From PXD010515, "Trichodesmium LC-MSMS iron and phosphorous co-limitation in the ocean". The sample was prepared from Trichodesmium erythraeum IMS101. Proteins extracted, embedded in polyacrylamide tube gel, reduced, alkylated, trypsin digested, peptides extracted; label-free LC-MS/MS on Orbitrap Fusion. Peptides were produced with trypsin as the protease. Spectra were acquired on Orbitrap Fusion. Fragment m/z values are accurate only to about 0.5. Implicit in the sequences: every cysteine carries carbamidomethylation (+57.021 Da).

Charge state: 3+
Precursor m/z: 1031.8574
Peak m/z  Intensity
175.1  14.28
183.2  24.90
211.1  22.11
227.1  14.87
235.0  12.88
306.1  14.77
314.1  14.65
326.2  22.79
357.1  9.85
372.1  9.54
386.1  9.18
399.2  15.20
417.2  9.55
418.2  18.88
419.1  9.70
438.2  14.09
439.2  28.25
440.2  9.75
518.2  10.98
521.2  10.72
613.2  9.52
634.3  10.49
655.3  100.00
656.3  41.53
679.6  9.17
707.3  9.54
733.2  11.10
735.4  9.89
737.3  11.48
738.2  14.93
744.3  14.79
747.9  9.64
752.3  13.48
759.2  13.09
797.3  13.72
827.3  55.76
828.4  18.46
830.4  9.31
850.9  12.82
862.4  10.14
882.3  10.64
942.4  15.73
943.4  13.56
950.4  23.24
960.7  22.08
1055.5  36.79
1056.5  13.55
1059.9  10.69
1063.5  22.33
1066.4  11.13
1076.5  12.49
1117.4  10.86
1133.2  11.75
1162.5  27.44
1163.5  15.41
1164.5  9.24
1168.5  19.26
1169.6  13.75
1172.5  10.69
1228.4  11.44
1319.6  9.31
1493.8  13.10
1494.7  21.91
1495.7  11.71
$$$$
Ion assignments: 175.1 -> y1, 417.2 -> y3, 518.2 -> y4, 655.3 -> y5, 827.3 -> y7, 942.4 -> y8, 1055.5 -> y9, 1168.5 -> y10, 634.3 -> y11 2+, 1493.8 -> y13, 235.0 -> b2, 306.1 -> b3, 707.3 -> b6, 950.4 -> b9, 1063.5 -> b10, 1162.5 -> b11, 1076.5 -> b20 2+, 399.2 -> y3-H2O, 752.3 -> y6-H2O, 656.3 -> y5 isotope, 828.4 -> y7 isotope, 1056.5 -> y9 isotope, 1163.5 -> b11 isotope, 1169.6 -> y10 isotope
Sequence: YAALCQEGGLVPIVEPEVLIDGN[Deamidated]HTLER
Reliability: 95%
Mods: deamidation on N23; Elemental formula: C136H217N35O45S; Calculated mass: 3092.5489 Da; Precursor error: +0.5 ppm; Share of listed intensity explained: 50%; Bond coverage: 16 of 27; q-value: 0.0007; Residues the ladder does not order: Y1-A2, L4-Q6, E7-G9, P12-E15, P16-E17, G22-N23, L26-E27